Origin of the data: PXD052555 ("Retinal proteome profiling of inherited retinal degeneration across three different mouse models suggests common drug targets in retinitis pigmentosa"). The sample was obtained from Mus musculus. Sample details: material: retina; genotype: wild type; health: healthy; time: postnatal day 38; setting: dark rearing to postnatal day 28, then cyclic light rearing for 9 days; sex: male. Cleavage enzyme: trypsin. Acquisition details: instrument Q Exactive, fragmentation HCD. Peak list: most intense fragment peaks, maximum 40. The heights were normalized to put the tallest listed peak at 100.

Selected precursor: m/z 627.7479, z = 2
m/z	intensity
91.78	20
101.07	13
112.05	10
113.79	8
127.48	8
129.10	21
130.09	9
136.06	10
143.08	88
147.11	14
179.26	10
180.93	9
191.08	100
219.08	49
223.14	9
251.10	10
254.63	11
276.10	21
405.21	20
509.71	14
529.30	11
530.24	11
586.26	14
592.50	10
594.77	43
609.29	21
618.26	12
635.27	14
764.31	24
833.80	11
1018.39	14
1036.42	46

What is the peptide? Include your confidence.
SMGSQEDDSGNK
Probability: 0.99

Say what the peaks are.
147.11  y1
405.21  y4
635.27  y6
764.31  y7
1036.42  y10
219.08  b2
276.10  b3
129.10  y1-H2O
130.09  y1-NH3
509.71  y10-H2O²⁺
191.08  a2
101.07  immonium Q

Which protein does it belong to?
COP9 signalosome complex subunit 3 (Cops3, O88543), residues 407 to 418.